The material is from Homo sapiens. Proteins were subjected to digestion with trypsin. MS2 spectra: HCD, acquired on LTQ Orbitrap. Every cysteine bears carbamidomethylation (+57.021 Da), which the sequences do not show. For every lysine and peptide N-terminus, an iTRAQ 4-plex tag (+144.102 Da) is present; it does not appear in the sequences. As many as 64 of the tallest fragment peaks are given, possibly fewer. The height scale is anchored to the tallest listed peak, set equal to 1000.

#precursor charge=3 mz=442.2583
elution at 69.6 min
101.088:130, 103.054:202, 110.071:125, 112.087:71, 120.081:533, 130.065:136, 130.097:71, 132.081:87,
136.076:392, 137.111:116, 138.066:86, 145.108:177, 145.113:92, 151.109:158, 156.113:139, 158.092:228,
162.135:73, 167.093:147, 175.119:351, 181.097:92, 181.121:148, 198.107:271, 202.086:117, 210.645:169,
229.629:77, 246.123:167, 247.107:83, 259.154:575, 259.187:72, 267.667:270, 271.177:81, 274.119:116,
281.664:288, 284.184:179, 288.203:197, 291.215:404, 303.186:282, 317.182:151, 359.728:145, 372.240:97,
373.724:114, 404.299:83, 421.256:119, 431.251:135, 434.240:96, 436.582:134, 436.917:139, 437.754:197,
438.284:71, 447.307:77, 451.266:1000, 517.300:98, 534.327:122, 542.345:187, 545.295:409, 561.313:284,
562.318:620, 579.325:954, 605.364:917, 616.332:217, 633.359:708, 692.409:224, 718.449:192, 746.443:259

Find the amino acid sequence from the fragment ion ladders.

The precursor at m/z 442.2583 with charge 3+ has a neutral mass of 1323.753 Da.

y series from the C-terminal end, starting value H2O + H+ (19.018):
y1 175.119: +156.101 = R
y2 288.203: +113.084 = L/I
y3 451.266: +163.063 = Y
y4 579.325: +128.059 = Q
y5 692.409: +113.084 = L/I
Remainder from the last y ion to MH+: 632.35 = a stretch of undetermined residues

b ladder from the N-terminus, baseline proton = 1.007:
b? 562.318: +561.311 = a stretch of undetermined residues
b? 633.359: +71.041 = A
b? 746.443: +113.084 = L/I

These steps get as far as <gap 561.311>ALQYLR, leaving the gaps open. L is written for L/I.

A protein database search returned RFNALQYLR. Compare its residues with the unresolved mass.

- [+144.1021]-RFN: calculated 561.315, observed 561.311
The peptide's calculated mass is 1323.753 Da.

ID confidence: 99%
Peak annotations:
| m/z | ion |
|---|---|
| 112.09 | R-NH3 immonium |
| 120.08 | F immonium |
| 136.08 | Y immonium |
| 145.11 | intact tag |
| 151.11 | b1²⁺ |
| 158.09 | y1-NH3 |
| 175.12 | y1 |
| 271.18 | y2-NH3 |
| 281.66 | b3²⁺ |
| 288.20 | y2 |
| 317.18 | b4²⁺ |
| 373.72 | b5²⁺ |
| 431.25 | b2-NH3 |
| 434.24 | y3-NH3 |
| 436.58 | precursor-NH3³⁺ |
| 436.92 | precursor-NH3³⁺+i |
| 437.75 | b6²⁺ |
| 451.27 | y3 |
| 534.33 | a3 |
| 545.30 | b3-NH3 |
| 561.31 | y4-H2O |
| 562.32 | b3 |
| 579.33 | y4 |
| 605.36 | a4 |
| 616.33 | b4-NH3 |
| 633.36 | b4 |
| 692.41 | y5 |
| 718.45 | a5 |
| 746.44 | b5 |